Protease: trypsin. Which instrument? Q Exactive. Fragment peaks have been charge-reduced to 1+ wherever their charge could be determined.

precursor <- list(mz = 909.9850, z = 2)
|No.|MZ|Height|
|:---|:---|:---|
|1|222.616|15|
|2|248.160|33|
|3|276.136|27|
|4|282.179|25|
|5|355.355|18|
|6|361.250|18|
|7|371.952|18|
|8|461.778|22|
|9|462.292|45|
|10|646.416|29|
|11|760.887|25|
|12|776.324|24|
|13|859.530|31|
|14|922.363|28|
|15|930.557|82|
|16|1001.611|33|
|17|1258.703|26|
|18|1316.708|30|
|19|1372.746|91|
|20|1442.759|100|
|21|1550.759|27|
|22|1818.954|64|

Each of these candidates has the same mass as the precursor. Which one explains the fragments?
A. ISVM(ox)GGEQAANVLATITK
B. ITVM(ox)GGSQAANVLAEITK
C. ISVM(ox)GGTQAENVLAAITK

Result: A, ISVM(ox)GGEQAANVLATITK.

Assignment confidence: 0.99
Labelled peaks: y(14) at 1372.746; y(9) at 930.557; y(4) at 462.292; y(2) at 248.160; y(10) at 1001.611; y(8) at 859.530; y(6) at 646.416; y(12) at 1258.703; b(3)-H2O at 282.179; y(3) at 361.250